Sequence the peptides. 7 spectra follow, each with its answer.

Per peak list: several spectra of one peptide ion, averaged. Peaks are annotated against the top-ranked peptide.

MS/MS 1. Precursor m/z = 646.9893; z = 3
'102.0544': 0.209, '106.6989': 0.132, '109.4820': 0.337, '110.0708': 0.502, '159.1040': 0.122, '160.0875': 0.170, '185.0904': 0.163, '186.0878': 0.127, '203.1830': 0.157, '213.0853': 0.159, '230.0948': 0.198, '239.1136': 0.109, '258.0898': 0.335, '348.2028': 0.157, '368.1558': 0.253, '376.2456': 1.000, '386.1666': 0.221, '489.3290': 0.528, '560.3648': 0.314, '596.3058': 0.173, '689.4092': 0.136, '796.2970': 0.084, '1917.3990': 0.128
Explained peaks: imm(E) = 102.0544, imm(H) = 110.0708, internal-PD-CO = 185.0904, internal-GQ = 186.0878, internal-PD = 213.0853, internal-PC[Carbamidomethyl]-CO = 230.0948, internal-HT = 239.1136, internal-PC[Carbamidomethyl] = 258.0898, internal-PLH = 348.2028, y3-H2O = 368.1558, b1 = 376.2456, y3 = 386.1666, b2 = 489.3290, b3 = 560.3648, y5 = 596.3058, b4 = 689.4092
Sequence: [iTRAQ8plex]-AIAEGQPDPC[Carbamidomethyl]PLHTE
Confidence: 90%
Modifications: an iTRAQ 8-plex tag on the N-terminus and carbamidomethylation on C10; Calculated monoisotopic mass: 1937.9460 Da; Share of listed intensity explained: 80%; Cleavages seen: 6 of 14

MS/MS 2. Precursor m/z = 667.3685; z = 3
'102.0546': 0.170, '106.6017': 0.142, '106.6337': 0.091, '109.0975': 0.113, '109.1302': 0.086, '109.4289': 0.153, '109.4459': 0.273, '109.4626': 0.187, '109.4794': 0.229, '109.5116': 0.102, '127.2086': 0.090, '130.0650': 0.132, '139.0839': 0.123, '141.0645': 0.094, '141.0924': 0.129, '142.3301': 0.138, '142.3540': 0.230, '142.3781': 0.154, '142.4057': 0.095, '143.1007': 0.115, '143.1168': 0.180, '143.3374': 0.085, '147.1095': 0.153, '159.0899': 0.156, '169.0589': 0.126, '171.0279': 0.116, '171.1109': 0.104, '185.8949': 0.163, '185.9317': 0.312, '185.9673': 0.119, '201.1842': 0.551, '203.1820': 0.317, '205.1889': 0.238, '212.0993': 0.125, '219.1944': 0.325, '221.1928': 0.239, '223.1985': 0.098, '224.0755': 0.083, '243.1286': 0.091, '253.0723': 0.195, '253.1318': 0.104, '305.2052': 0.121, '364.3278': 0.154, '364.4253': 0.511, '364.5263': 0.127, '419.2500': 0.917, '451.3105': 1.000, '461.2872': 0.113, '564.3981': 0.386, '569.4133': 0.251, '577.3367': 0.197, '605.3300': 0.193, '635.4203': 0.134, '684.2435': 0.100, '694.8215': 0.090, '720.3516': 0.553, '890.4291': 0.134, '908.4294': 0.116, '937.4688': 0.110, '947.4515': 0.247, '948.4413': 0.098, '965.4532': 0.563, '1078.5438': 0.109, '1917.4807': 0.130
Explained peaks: imm(E) = 102.0546, imm(W) = 159.0899, cleaved tag = 305.2052, b1 = 419.2500, y1 = 451.3105, y2 = 564.3981, a2 = 577.3367, b2 = 605.3300, y3 = 635.4203, b3 = 720.3516, b5-H2O = 890.4291, b5 = 908.4294, a6 = 937.4688, b6-H2O = 947.4515, b6-NH3 = 948.4413, b6 = 965.4532, b7 = 1078.5438
Sequence: [iTRAQ8plex]-NWDTSGLEGTALK[iTRAQ8plex]
Confidence: 99%
Modifications: an iTRAQ 8-plex tag on the N-terminus and an iTRAQ 8-plex tag on K13; Calculated monoisotopic mass: 1999.0836 Da; Share of listed intensity explained: 40%; Cleavages seen: 9 of 12

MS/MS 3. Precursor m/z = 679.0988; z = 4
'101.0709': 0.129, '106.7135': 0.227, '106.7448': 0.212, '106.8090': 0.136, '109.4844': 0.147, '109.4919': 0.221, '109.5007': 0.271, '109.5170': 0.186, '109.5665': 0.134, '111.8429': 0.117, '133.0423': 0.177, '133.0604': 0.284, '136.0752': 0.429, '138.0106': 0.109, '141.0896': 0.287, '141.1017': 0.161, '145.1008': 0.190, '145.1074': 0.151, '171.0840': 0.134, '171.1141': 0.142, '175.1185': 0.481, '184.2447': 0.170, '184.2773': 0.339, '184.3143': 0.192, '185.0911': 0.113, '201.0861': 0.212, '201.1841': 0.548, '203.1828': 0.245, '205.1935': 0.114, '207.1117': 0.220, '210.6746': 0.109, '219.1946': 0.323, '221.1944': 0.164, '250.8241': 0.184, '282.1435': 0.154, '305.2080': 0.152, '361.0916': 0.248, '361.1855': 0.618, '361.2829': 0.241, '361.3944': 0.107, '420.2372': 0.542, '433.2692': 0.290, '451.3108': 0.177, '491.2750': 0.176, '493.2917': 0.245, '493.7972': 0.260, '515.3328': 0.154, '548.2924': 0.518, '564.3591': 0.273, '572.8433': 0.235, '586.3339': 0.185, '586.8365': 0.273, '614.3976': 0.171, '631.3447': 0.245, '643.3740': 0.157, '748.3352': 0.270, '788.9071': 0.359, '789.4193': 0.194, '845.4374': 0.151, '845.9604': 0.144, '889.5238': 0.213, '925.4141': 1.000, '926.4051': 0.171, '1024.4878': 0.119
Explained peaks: imm(Q) = 101.0709, y1 = 175.1185, cleaved tag = 305.2080, b1 = 420.2372, b2 = 491.2750, y4 = 515.3328, b3 = 548.2924, y5 = 614.3976, y10++ = 631.3447, y13++ = 788.9071, y13++ isotope = 789.4193, y14++ = 845.4374, y7 = 889.5238, b6 = 925.4141, b6 isotope = 926.4051, b7 = 1024.4878
Sequence: [iTRAQ8plex]-DAGFDDVIAEDRTDQFVQVLR
Confidence: 99%
Modifications: an iTRAQ 8-plex tag on the N-terminus; Calculated monoisotopic mass: 2712.3662 Da; Share of listed intensity explained: 31%; Cleavages seen: 11 of 20

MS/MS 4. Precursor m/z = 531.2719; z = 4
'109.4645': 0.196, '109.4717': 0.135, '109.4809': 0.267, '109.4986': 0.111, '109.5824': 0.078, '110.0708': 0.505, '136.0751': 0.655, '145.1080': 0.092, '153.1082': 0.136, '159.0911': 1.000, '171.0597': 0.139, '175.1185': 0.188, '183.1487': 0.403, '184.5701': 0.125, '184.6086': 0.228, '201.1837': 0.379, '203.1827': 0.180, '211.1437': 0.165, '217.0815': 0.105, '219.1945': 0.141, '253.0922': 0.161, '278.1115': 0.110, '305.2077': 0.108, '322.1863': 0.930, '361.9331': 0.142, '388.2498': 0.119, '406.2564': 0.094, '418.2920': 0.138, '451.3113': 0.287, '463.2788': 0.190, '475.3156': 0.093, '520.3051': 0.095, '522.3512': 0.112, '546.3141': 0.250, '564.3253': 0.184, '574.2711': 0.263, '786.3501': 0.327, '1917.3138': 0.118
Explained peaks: imm(H) = 110.0708, imm(Y) = 136.0751, imm(W) = 159.0911, y1 = 175.1185, internal-PL-CO = 183.1487, internal-PL = 211.1437, internal-DH = 253.0922, internal-YGG = 278.1115, cleaved tag = 305.2077, y2 = 322.1863, b1 = 406.2564, b2 = 463.2788, b3-H2O = 546.3141, b3 = 564.3253, y4 = 574.2711, y6 = 786.3501
Sequence: [iTRAQ8plex]-TGTPLVYGGWPDHDFR
Confidence: 90%
Modifications: an iTRAQ 8-plex tag on the N-terminus; Calculated monoisotopic mass: 2121.0586 Da; Share of listed intensity explained: 62%; Cleavages seen: 7 of 15

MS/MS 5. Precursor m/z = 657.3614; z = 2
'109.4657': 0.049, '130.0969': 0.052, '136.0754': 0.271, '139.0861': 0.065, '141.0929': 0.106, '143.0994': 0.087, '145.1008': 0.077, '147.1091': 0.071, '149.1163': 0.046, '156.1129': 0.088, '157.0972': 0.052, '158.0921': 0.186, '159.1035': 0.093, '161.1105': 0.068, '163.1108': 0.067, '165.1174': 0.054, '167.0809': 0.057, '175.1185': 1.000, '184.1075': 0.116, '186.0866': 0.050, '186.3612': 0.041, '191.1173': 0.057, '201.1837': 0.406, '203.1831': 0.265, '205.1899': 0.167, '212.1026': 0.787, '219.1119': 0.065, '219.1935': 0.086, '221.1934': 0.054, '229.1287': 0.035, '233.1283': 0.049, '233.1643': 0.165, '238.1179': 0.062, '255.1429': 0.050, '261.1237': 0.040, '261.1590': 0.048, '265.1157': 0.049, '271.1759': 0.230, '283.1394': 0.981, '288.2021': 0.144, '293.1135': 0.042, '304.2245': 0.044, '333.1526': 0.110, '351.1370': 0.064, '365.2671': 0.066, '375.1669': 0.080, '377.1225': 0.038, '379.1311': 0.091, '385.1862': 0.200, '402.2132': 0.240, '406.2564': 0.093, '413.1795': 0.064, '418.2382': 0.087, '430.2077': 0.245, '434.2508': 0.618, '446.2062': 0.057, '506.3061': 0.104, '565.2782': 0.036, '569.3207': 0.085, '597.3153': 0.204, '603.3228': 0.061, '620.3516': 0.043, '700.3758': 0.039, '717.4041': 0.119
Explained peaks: imm(Y) = 136.0754, y1-NH3 = 158.0921, y1 = 175.1185, y2-NH3 = 271.1759, internal-PNA = 283.1394, y2 = 288.2021, internal-NAF = 333.1526, internal-YPN = 375.1669, a1 = 406.2564, y3-NH3 = 418.2382, internal-PNAF = 430.2077, b1 = 434.2508, internal-YPNA = 446.2062, y4 = 506.3061, a2 = 569.3207, b2 = 597.3153, y5-NH3 = 603.3228, y5 = 620.3516, y6-NH3 = 700.3758, y6 = 717.4041
Sequence: [iTRAQ8plex]-EYPNAFIR
Confidence: 99%
Modifications: an iTRAQ 8-plex tag on the N-terminus; Calculated monoisotopic mass: 1312.7082 Da; Share of listed intensity explained: 51%; Cleavages seen: 6 of 7

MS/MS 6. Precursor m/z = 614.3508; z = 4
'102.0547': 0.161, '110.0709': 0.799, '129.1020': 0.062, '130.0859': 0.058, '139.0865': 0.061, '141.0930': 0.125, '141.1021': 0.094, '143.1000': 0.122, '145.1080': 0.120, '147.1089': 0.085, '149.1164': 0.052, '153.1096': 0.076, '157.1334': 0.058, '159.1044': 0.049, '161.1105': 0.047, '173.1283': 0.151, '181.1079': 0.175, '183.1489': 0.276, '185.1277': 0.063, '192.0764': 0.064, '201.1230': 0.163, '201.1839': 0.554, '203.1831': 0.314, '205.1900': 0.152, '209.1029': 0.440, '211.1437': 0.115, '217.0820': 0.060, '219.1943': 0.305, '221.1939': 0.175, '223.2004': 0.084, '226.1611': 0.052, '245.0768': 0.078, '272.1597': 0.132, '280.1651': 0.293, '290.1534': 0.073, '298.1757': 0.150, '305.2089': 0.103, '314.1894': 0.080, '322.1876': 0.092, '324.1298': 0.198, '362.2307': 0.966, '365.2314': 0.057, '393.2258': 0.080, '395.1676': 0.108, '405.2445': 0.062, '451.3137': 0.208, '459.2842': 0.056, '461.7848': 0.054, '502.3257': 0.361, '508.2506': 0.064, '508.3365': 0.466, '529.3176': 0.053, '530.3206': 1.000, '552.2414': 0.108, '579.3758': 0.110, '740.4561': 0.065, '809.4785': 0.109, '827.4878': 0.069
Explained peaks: imm(E) = 102.0547, imm(H) = 110.0709, internal-LA-CO = 157.1334, internal-LS-CO = 173.1283, internal-AH-CO = 181.1079, internal-PL-CO = 183.1489, internal-LA = 185.1277, internal-LS = 201.1230, internal-AH = 209.1029, internal-PL = 211.1437, internal-DE-CO = 217.0820, y1++ = 226.1611, internal-DE = 245.0768, internal-SLA = 272.1597, internal-PLS-H2O = 280.1651, internal-PLS = 298.1757, cleaved tag = 305.2089, internal-LAH = 322.1876, internal-HAD = 324.1298, b1 = 362.2307, internal-ALAH = 393.2258, internal-AHAD = 395.1676, y1 = 451.3137, b2 = 459.2842, a3 = 502.3257, y2 = 508.3365, b3 = 530.3206, y3 = 579.3758, b5 = 740.4561, b6-H2O = 809.4785, b6 = 827.4878
Sequence: [iTRAQ8plex]-GPAPLSLALAHADIDEAGK[iTRAQ8plex]
Confidence: 90%
Modifications: an iTRAQ 8-plex tag on the N-terminus and an iTRAQ 8-plex tag on K19; Calculated monoisotopic mass: 2453.3739 Da; Share of listed intensity explained: 69%; Cleavages seen: 8 of 18

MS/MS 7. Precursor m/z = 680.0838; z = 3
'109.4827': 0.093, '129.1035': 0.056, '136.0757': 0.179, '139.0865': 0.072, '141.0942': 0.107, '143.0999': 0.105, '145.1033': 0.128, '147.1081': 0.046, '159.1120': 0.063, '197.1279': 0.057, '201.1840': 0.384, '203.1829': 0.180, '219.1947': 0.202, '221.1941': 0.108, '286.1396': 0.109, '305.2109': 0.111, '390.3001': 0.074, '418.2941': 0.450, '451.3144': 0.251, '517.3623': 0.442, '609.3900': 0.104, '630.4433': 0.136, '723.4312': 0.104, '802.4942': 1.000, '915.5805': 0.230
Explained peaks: internal-LGD = 286.1396, cleaved tag = 305.2109, a1 = 390.3001, b1 = 418.2941, y1 = 451.3144, b2 = 517.3623, y3 = 609.3900, b3 = 630.4433, y4 = 723.4312, b5 = 802.4942, b6 = 915.5805
Sequence: [iTRAQ8plex]-LVLGDIITSVNGTK[iTRAQ8plex]
Confidence: 99%
Modifications: an iTRAQ 8-plex tag on the N-terminus and an iTRAQ 8-plex tag on K14; Calculated monoisotopic mass: 2037.2295 Da; Share of listed intensity explained: 63%; Cleavages seen: 8 of 13

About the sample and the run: The sample was taken from Arabidopsis thaliana. Fragmentation technique: HCD.